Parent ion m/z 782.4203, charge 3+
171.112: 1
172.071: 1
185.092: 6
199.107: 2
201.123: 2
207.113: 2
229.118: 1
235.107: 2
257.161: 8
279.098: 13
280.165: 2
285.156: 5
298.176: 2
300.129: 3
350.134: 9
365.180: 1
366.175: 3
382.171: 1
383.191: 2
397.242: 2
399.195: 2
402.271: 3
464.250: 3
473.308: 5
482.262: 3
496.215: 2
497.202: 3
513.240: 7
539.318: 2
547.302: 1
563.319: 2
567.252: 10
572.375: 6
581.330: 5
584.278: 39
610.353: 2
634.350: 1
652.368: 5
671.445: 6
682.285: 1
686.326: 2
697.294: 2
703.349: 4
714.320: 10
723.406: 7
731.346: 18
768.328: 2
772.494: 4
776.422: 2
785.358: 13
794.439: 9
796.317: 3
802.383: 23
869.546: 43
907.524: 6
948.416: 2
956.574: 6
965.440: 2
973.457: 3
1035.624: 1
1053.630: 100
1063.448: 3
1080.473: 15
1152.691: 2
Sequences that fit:
#1 (+57.02)-NLNNAFAYDLVPSPTVVAAALK, probability 80%
#2 something else, probability 20%
Measured neutral mass: 2344.239 Da
Matched peaks: 171.112 internal-VA; 172.071 b1; 185.092 internal-PS; 199.107 internal-PT; 201.123 internal-TV; 207.113 internal-AY-28; 229.118 internal-DL; 235.107 internal-AY; 257.161 a2; 279.098 internal-YD; 280.165 internal-PTV-18; 285.156 b2; 298.176 internal-PTV; 300.129 internal-NNA; 350.134 internal-AYD; 382.171 b3-17; 383.191 internal-PSPT; 397.242 internal-LVPS; 399.195 b3; 402.271 y4; 473.308 y5; 482.262 internal-PSPTV; 496.215 b4-17; 497.202 internal-FAYD; 513.240 b4; 539.318 internal-PTVVAA; 567.252 b5-17; 572.375 y6; 581.330 internal-PSPTVV; 584.278 b5; 671.445 y7; 703.349 a6; 714.320 b6-17; 731.346 b6; 772.494 y8; 776.422 p-18(3+); 785.358 b7-17; 802.383 b7; 869.546 y9; 948.416 b8-17; 956.574 y10; 965.440 b8; 1035.624 y11-18; 1053.630 y11; 1063.448 b9-17; 1080.473 b9; 1152.691 y12

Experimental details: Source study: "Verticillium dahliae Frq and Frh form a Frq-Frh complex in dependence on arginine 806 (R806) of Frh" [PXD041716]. The sample analysed here came from Verticillium dahliae JR2. The sample: strain: JR2; material: mycelium; medium: simulated xylem medium; time: 2 days; extract: GFP pull-down eluate. Digestion enzyme: trypsin. The instrument in this experiment was Q Exactive HF. Peaks come from MaxQuant's processed lists, in which most multiply charged fragments are given as 1+.